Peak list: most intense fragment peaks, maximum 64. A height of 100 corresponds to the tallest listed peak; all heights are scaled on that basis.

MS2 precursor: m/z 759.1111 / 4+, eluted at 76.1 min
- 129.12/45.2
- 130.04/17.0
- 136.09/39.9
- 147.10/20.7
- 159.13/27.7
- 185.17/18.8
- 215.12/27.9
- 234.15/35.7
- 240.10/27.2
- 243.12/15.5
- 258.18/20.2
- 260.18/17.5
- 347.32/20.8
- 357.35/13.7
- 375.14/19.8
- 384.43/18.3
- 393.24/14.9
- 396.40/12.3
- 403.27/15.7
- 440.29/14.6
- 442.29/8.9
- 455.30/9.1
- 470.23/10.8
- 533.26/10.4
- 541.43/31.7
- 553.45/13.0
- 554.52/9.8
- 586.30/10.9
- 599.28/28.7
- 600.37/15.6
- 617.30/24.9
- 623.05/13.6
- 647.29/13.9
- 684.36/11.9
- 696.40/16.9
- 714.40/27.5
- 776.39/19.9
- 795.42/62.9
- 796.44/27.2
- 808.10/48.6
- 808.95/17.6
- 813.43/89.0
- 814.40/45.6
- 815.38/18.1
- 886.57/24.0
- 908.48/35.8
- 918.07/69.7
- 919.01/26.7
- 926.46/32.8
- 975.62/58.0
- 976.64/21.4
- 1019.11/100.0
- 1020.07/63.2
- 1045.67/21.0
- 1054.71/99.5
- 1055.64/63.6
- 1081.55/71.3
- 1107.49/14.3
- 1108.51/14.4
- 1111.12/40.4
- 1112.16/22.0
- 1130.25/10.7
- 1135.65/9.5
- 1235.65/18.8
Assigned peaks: y(1) +K at 147.10 | y(2) +S at 234.15 | y(3) +I at 347.32 | y(4) +W at 533.26 | y(5) +N at 647.29 | y(6) +E at 776.39 | y(9) +EAM at 1107.49 | y(10) +K at 1235.65 | y(13)(2+) +SYE at 808.10 | y(15)(2+) +GY at 918.07 | y(16)(2+) +D at 975.62 | y(17)(2+) +S at 1019.11 | y(18)(2+) +A at 1054.71 | y(19)(2+) +I at 1111.12 | b(2) +EL at 243.12 | b(5) +MKD at 617.30 | b(6) +P at 714.40 | b(7) +V at 813.43 | b(8) +I at 926.46 | y(1)-H2O at 129.12 | y(18)-H2O(2+) at 1045.67 | b(5)-H2O at 599.28 | b(6)-H2O at 696.40 | b(7)-H2O at 795.42 | b(8)-H2O at 908.48 | a(2) at 215.12 | immonium Y at 136.09 | immonium W at 159.13 | b(7)-H2O isotope at 796.44 | b(7) isotope at 814.40
Shortlist: {"ELMKDPVIASDGYSYEKEAMENWISK": "99%"}
Elemental formula: C134H205N31O45S2; Calculated mass: 3032.4147 Da; Mass error: +0.2 ppm; Intensity explained: 62%; Taxon: Homo sapiens; Neutral mass: 3032.415 Da; Stretches of unproven order: E1-L2, M3-D5, G12-Y13, S14-E16, E18-M20

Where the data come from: The sample analysed here came from Homo sapiens. Sample conditions: strain: HEK; material: cell lysate; extract: GFP-Trap immunoprecipitation, on-bead trypsin/LysC digest; time: 2 days after transfection. The digestion used trypsin. The mass spectrometer used was Orbitrap Fusion, with HCD as the fragmentation method. Fragment m/z values are accurate only to about 0.5.